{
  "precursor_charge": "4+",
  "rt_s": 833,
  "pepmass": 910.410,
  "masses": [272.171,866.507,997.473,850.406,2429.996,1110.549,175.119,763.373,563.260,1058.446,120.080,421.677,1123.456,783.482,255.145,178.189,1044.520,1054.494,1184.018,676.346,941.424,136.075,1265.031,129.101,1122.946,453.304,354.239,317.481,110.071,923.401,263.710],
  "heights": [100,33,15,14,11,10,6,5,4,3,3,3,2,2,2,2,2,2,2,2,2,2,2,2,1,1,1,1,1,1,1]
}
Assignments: 997.47 y8, 850.41 y7, 2430.00 b23, 1110.55 y9, 175.12 y1, 763.37 y6, 563.26 y4, 1058.45 b20(2+), 120.08 Imm-F, 421.68 b9(2+), 1123.46 b21(2+) isotope, 1054.49 b11, 676.35 y5, 941.42 b10, 136.08 Imm-Y, 1265.03 b24(2+), 1122.95 b21(2+), 110.07 Imm-H, 923.40 b10-18
Rank 1: TGGM(ox)SASPHVLPDDSHMDTYEQGVLFSSLC(cam)LDR, very likely
Molecular formula: C153H236N42O55S3
Monoisotopic mass: 3637.6123 Da
Explained intensity: 37%
Neutral mass: 3637.611 Da

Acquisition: Proteolytic enzyme: trypsin. The measurements were made on Orbitrap Fusion Lumos.